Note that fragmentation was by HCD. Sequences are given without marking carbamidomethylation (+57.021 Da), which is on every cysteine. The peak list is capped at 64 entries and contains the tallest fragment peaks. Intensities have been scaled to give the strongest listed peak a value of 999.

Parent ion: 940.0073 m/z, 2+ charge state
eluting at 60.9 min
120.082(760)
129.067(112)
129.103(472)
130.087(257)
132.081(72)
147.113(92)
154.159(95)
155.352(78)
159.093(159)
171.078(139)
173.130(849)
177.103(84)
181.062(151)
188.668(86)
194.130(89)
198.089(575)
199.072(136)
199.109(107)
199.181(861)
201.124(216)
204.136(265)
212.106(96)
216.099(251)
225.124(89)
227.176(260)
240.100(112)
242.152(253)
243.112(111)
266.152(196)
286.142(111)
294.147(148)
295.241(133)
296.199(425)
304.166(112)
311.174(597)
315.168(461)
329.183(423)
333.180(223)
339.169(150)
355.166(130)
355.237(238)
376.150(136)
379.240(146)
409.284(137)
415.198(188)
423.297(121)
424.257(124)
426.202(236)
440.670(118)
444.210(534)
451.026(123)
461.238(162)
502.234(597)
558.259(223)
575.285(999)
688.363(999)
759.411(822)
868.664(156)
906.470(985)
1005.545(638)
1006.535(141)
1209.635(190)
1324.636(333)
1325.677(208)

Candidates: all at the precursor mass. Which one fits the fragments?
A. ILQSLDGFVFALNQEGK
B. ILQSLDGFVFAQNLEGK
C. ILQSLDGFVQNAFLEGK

A. b and y ions matched to peaks: 13 for A, 11 for B and 9 for C.

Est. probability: 99%
Fragment annotation: Imm-F at 120.082; y1-H2O at 129.103; y1-NH3 at 130.087; y1 at 147.113; SL-CO internal at 173.130; QS-H2O internal at 198.089; a2 at 199.181; SL internal at 201.124; y2 at 204.136; QS internal at 216.099; b2 at 227.176; LQ internal at 242.152; NQ internal at 243.112; LDG internal at 286.142; GFV internal at 304.166; LQS-H2O internal at 311.174; y3-H2O at 315.168; LQS internal at 329.183; y3 at 333.180; b3 at 355.237; b4-H2O at 424.257; y4-NH3 at 444.210; y4 at 461.238; y5-NH3 at 558.259; y5 at 575.285; y6 at 688.363; y7 at 759.411; y8 at 906.470; y9 at 1005.545; y11 at 1209.635; y12 at 1324.636